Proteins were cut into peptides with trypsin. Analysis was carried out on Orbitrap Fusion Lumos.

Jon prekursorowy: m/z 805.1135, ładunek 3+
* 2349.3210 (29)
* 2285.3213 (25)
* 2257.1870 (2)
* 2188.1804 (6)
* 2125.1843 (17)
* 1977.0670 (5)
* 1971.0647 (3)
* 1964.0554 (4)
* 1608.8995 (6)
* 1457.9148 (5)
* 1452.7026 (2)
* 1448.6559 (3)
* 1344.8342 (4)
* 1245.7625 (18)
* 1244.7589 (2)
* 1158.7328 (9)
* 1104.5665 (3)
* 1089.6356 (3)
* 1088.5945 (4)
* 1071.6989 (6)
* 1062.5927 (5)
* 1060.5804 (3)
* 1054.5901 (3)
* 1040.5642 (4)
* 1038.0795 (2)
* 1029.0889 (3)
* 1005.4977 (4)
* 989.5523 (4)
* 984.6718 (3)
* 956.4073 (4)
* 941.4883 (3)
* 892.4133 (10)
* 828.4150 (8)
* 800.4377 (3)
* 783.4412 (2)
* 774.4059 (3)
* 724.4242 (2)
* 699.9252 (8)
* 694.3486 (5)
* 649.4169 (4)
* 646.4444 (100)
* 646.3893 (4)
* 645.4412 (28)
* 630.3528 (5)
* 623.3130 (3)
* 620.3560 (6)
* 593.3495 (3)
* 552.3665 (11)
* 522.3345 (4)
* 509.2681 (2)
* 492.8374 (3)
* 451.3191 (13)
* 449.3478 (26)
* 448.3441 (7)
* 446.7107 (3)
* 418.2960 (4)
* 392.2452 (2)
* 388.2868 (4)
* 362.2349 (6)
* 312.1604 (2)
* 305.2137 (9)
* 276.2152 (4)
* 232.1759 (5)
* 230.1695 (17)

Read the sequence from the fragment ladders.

Given a precursor m/z of 805.1135 and a charge of 3+, the neutral mass equals 2412.319 Da.

Here is the y series, read from the C-terminus and starting from water plus a proton (19.018):
y1 451.3191: +432.3013 = K(+304.21)
y2 552.3665: +101.0474 = T
y3 984.6718: +432.3053 = K(+304.21)
y4 1071.6989: +87.0271 = S
y5 1158.7328: +87.0339 = S
y6 1245.7625: +87.0297 = S
y7 1344.8342: +99.0717 = V
y8 1457.9148: +113.0806 = L/I
The whole peptide (MH+) lies 955.41 above the last y ion, matching a stretch that the mass alone does not identify

b ladder, starting at 1.007 for a proton, read from the N-terminus:
b1 362.2349: +361.2276 = G with the terminal +304.21
b2 509.2681: +147.0332 = M(+15.99)
b? 623.3130: +114.0449 = a gap consistent with N, or G + G
b? 694.3486: +71.0356 = A
b? 956.4073: +262.0587 = a gap, perhaps D + M(+15.99)

Combined: [TMTpro]-GM[Oxidation][gap 114.0449]A[gap 262.0587]LVSSSK[TMTpro]TK[TMTpro]. These steps give only the mass of each gap. Read L as L or I.

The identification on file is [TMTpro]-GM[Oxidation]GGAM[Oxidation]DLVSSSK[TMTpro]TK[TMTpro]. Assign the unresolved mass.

114.0449 = GG (calculated 114.043)
262.0587 = M[Oxidation]D (calculated 262.062)
Total: 2412.317 Da calculated, 2412.319 Da from the precursor.

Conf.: 0.99
Fragment matches: 305.2137 intact tag, 362.2349 b1, 451.3191 y1, 492.8374 y3(2+), 509.2681 b2, 552.3665 y2, 623.3130 b4, 630.3528 b5-CH4SO, 694.3486 b5, 892.4133 b7-CH4SO, 956.4073 b7, 984.6718 y3, 1005.4977 b8-CH4SO, 1071.6989 y4, 1104.5665 b9-CH4SO, 1158.7328 y5, 1245.7625 y6, 1344.8342 y7, 1457.9148 y8